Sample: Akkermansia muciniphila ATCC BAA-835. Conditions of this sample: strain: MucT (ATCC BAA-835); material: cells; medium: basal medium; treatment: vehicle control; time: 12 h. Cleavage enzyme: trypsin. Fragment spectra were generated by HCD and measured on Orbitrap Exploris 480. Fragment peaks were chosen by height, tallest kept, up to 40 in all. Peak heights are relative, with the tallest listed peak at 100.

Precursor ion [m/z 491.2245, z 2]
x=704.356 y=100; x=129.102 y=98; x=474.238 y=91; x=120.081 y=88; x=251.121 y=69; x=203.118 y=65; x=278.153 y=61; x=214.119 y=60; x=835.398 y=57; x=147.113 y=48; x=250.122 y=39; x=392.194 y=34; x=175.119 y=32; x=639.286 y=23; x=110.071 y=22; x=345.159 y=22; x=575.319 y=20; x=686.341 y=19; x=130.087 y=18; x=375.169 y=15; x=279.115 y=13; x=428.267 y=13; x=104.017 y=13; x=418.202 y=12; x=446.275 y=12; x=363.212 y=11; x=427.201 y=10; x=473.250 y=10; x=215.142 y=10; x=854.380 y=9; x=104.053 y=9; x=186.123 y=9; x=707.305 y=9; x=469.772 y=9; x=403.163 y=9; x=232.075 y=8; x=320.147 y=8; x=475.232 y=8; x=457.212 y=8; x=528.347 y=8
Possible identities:
* LNDPDHDR: fairly high
PTMs: none
Molecular formula: C39H60N14O16
Precursor mass error: +3.3 ppm
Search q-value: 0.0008
Protein's organism: Akkermansia muciniphila
Observed mass: 980.434 Da
Stretches of unproven order: L1-D3, P4-D5, H6-D7
Peak labels: y1 175.119 | y5 639.286 | immonium H 110.071 | y3 427.201 | y5^2 320.147
Probable co-eluting peptide: FMEENGKK (2+), giving y1 147.113 | b2 279.115 | y4 446.275 | y5 575.319 | y6 704.356 | y7 835.398